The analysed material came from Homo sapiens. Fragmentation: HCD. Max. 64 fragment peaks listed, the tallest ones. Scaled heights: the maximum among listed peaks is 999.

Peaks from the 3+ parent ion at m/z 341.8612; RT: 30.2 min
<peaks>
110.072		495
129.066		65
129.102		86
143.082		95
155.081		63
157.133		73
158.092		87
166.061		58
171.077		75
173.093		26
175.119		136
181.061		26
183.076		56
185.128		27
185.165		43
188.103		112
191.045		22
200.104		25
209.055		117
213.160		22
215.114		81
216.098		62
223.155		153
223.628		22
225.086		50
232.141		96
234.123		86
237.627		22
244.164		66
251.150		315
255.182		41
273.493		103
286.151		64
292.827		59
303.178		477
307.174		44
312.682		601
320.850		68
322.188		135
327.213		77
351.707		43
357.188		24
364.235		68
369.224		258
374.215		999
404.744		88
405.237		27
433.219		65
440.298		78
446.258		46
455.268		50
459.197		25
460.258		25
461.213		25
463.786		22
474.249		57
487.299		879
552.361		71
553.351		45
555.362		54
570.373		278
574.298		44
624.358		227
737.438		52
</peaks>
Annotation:
  175.119 y1 +R
  232.141 y2 +G
  303.178 y3 +A
  374.215 y4 +A
  487.299 y5 +L
  624.358 y6 +H
  312.682 y6++
  737.438 y7 +L
  369.224 y7++
  404.744 y8++ +A
  455.268 y9++ +T
  216.098 b2 +NT
  158.092 y1-NH3
  215.114 y2-NH3
  286.151 y3-NH3
  357.188 y4-NH3
  446.258 y9-H2O++
  188.103 a2
  129.066 internal AG
  143.082 internal AA
  155.081 internal TA-H2O
  157.133 internal AL-CO
  173.093 internal TA
  185.128 internal AL
  200.104 internal AAG
  223.155 internal LH-CO
  251.150 internal LH
  322.188 internal ALH
  364.235 internal LHL
  110.072 immonium H
Candidate: NTALHLAAGR 99%
Precursor error: -0.3 ppm
Share of listed intensity explained: 75%
Backbone bonds with an ion: 9 of 9
Protein's organism: Homo sapiens
Measured neutral mass: 1022.562 Da